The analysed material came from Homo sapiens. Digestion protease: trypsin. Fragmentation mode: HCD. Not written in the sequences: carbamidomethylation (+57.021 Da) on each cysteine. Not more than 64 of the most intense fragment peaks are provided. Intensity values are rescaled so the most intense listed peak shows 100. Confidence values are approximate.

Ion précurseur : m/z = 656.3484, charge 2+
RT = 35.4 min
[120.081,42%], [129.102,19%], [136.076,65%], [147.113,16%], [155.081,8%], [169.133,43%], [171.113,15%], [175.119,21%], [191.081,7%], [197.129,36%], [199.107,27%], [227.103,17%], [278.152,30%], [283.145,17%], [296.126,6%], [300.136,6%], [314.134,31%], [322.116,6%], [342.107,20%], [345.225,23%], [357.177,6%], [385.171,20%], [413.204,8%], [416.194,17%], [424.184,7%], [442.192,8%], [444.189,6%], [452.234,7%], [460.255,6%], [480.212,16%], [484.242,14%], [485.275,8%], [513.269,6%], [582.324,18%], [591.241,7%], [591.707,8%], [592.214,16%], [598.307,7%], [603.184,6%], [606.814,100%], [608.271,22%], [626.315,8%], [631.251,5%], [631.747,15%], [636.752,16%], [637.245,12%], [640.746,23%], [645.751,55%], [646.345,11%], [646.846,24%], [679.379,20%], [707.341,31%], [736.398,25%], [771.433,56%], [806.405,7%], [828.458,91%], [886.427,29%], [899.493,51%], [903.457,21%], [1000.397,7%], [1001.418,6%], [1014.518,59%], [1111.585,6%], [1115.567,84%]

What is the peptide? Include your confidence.
VPTDAGPTLDVAR - confident

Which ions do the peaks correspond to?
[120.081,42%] ?, [129.102,19%] ?, [136.076,65%] ?, [147.113,16%] ?, [155.081,8%] int GP, [169.133,43%] a2, [171.113,15%] int VA, [175.119,21%] y1, [191.081,7%] ?, [197.129,36%] b2, [199.107,27%] int PT, [227.103,17%] ?, [278.152,30%] ?, [283.145,17%] ?, [296.126,6%] int PTD-H2O, [300.136,6%] ?, [314.134,31%] int PTD, [322.116,6%] ?, [342.107,20%] ?, [345.225,23%] y3, [357.177,6%] ?, [385.171,20%] int PTDA, [413.204,8%] b4, [416.194,17%] ?, [424.184,7%] ?, [442.192,8%] int PTDAG, [444.189,6%] ?, [452.234,7%] ?, [460.255,6%] y4, [480.212,16%] ?, [484.242,14%] b5, [485.275,8%] ?, [513.269,6%] ?, [582.324,18%] ?, [591.241,7%] ?, [591.707,8%] ?, [592.214,16%] ?, [598.307,7%] y12-NH3++, [603.184,6%] ?, [606.814,100%] y12++, [608.271,22%] ?, [626.315,8%] ?, [631.251,5%] ?, [631.747,15%] ?, [636.752,16%] ?, [637.245,12%] ?, [640.746,23%] ?, [645.751,55%] ?, [646.345,11%] ?, [646.846,24%] ?, [679.379,20%] ?, [707.341,31%] ?, [736.398,25%] ?, [771.433,56%] y7, [806.405,7%] ?, [828.458,91%] y8, [886.427,29%] ?, [899.493,51%] y9, [903.457,21%] ?, [1000.397,7%] ?, [1001.418,6%] ?, [1014.518,59%] y10, [1111.585,6%] ?, [1115.567,84%] y11

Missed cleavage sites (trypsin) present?
No site was missed.

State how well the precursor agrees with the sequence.
Calc. m/z 656.3488, error -0.6 ppm.

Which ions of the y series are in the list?
y1, y3, y4, y7, y8, y9, y10, y11 and y12.